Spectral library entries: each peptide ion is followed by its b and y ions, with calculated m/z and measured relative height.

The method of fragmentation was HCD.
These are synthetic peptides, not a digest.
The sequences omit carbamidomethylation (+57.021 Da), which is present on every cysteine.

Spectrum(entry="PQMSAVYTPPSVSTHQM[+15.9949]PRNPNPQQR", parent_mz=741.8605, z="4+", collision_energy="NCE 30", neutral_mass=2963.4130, Mz=[175.119, 226.119, 357.159, 444.191, 515.228, 553.794, 614.297, 627.312, 663.994, 691.341, 696.345, 730.027, 739.385, 742.686, 759.871, 777.360, 810.395, 817.405, 853.911, 878.408, 903.445, 946.961, 995.487, 1044.014, 1094.537, 1176.069], abundance=[33, 274, 88, 33, 88, 22, 198, 22, 121, 66, 999, 55, 22, 77, 44, 77, 33, 22, 88, 55, 44, 66, 307, 340, 44, 33], assignment=["y1", "b2", "b3", "b4", "b5", "y9^2+", "b6", "y10^2+", "y17^3+", "y11^2+", "y18^3+", "y19^3+", "y6", "b20^3+", "y12^2+", "b7", "y13^2+", "y21^3+", "y14^2+", "b8", "y15^2+", "y16^2+", "y17^2+", "y18^2+", "y19^2+", "y20^2+"])

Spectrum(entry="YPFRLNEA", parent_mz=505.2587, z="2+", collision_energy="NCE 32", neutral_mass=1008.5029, Mz=[219.098, 261.123, 333.140, 396.214, 423.727, 460.735, 564.293, 602.326, 677.377, 749.394, 791.420, 846.447, 920.462], abundance=[20, 70, 10, 30, 999, 50, 40, 120, 30, 649, 100, 769, 30], assignment=["y2", "b2", "y3", "b6^2+", "y7^2+", "b7^2+", "b4", "y5", "b5", "y6", "b6", "y7", "b7"])

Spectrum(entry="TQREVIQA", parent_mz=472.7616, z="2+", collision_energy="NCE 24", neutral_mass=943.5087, Mz=[218.114, 230.114, 307.666, 331.198, 364.208, 386.215, 428.238, 515.257, 614.326, 715.410, 727.410, 855.468], abundance=[290, 40, 80, 50, 150, 20, 370, 30, 480, 60, 999, 40], assignment=["y2", "b2", "b5^2+", "y3", "b6^2+", "b3", "b7^2+", "b4", "b5", "y6", "b6", "b7"])

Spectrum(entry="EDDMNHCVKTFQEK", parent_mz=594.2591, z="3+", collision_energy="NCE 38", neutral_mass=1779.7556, Mz=[147.113, 245.077, 276.155, 360.104, 390.716, 404.214, 520.266, 551.282, 588.795, 645.817, 652.330, 711.337, 742.246, 753.311, 768.850, 780.425, 826.364, 879.493, 902.277, 1001.345, 1039.524, 1176.583, 1230.488], abundance=[829, 110, 400, 140, 70, 280, 210, 500, 539, 210, 999, 120, 60, 40, 190, 509, 100, 270, 70, 70, 380, 70, 30], assignment=["y1", "b2", "y2", "b3", "y6^2+", "y3", "y8^2+", "y4", "y9^2+", "y10^2+", "y5", "y11^2+", "b6", "b12^2+", "y12^2+", "y6", "y13^2+", "y7", "b7", "b8", "y8", "y9", "b10"])

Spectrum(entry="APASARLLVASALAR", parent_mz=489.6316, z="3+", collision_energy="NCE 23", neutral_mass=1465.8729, Mz=[169.097, 240.134, 246.156, 259.158, 294.677, 334.198, 344.211, 359.240, 390.740, 430.277, 440.274, 475.793, 517.309, 519.309, 570.864, 588.346, 614.380, 649.899, 687.415, 698.425, 780.473, 879.541], abundance=[213, 64, 21, 21, 64, 21, 43, 85, 213, 85, 319, 149, 234, 43, 85, 255, 298, 999, 106, 170, 64, 43], assignment=["b2", "b3", "y2", "y5^2+", "y6^2+", "b7^2+", "y7^2+", "y3", "b8^2+", "y4", "b9^2+", "b10^2+", "y5", "b11^2+", "y11^2+", "y6", "y12^2+", "y13^2+", "y7", "y14^2+", "b8", "b9"])

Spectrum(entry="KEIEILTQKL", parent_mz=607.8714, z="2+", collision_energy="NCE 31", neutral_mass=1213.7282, Mz=[132.102, 258.145, 260.197, 371.229, 388.255, 414.247, 489.303, 500.271, 602.387, 613.356, 715.471, 726.440, 827.487, 844.514, 955.546, 957.598, 1083.641, 1086.641], abundance=[61, 272, 999, 605, 242, 30, 515, 333, 484, 726, 303, 575, 454, 605, 515, 757, 61, 484], assignment=["y1", "b2", "y2", "b3", "y3", "b7^2+", "y4", "b4", "y5", "b5", "y6", "b6", "b7", "y7", "b8", "y8", "b9", "y9"])

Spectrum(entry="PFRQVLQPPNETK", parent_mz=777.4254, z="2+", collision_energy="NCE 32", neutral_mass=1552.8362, Mz=[147.113, 245.128, 248.160, 377.203, 401.230, 435.253, 483.780, 491.246, 529.288, 588.299, 589.327, 628.357, 685.352, 741.441, 869.499, 966.552, 1177.648, 1306.690, 1407.738], abundance=[150, 20, 140, 20, 40, 50, 40, 20, 40, 140, 20, 60, 729, 190, 999, 50, 70, 110, 20], assignment=["y1", "b2", "y2", "y3", "b3", "b7^2+", "b8^2+", "y4", "b4", "y5", "b10^2+", "b5", "y6", "b6", "b7", "b8", "b10", "b11", "b12"])